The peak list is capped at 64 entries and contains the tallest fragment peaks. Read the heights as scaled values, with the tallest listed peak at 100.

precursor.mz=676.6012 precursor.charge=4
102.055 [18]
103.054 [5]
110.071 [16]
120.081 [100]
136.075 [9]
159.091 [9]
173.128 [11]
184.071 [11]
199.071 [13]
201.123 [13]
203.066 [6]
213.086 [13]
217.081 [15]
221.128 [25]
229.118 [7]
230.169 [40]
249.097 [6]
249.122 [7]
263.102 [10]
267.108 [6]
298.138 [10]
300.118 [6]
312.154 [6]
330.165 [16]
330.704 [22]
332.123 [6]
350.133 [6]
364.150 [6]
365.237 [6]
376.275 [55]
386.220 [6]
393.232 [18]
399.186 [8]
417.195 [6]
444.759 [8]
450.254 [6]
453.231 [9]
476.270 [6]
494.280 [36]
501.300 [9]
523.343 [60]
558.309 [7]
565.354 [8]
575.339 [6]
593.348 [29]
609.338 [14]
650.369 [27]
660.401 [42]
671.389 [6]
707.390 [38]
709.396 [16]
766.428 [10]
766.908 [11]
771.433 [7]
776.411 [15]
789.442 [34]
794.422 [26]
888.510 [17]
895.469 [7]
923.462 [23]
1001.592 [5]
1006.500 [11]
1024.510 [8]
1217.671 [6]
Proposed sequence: [TMT6plex]-YTVGGSETFDSLTDLVEHFK[TMT6plex], 0.99
Mods: a TMT 6/10/11-plex tag on the N-terminus and a TMT 6/10/11-plex tag on K20; Calculated mass: 2702.3845 Da; Bonds covered: 17 of 19; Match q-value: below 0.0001; From protein: Tyrosine-protein phosphatase non-receptor type 6 (Ptpn6, P29351); Order taken from the database: S11-L12, T13-D14
Peak labels:
y1: 376.28
y2: 523.34
y3: 660.40
y3++: 330.70
y4: 789.44
y5: 888.51
y5++: 444.76
y6: 1001.59
y6++: 501.30
y8: 1217.67
y8++: 609.34
y10++: 709.40
y11++: 766.91
b1: 393.23
b2: 494.28
b3: 593.35
b4: 650.37
b5: 707.39
b6: 794.42
b7: 923.46
b8: 1024.51
y4-H2O: 771.43
y4-H2O++: 386.22
b2-H2O: 476.27
b3-H2O: 575.34
b6-H2O: 776.41
b8-H2O: 1006.50
a1: 365.24
a3: 565.35
a6: 766.43
a7: 895.47
internal-TV-CO: 173.13
internal-SE-H2O: 199.07
internal-TV: 201.12
internal-DS: 203.07
internal-SE: 217.08
internal-TF-CO: 221.13
internal-DL: 229.12
internal-EH-H2O: 249.10
internal-TF: 249.12
internal-FD: 263.10
internal-EH: 267.11
internal-LTD-H2O: 312.15
internal-LTD: 330.17
internal-FDS-H2O: 332.12
internal-FDS: 350.13
internal-TFD: 364.15
internal-DSLT: 417.20
Imm-E: 102.06
Imm-H: 110.07
Imm-F: 120.08
Imm-Y: 136.08
intact tag: 230.17

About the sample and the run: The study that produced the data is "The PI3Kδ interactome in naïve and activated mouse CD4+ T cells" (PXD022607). The sample was taken from Mus musculus. Sample conditions: material: CD4+ T cell blasts; extract: streptavidin affinity purification; mixed: p110δ-AviTag vs control pull-down, unstimulated vs TCR-stimulated. Enzyme used for proteolysis: trypsin. Instrument = Q Exactive Plus; fragmentation = HCD.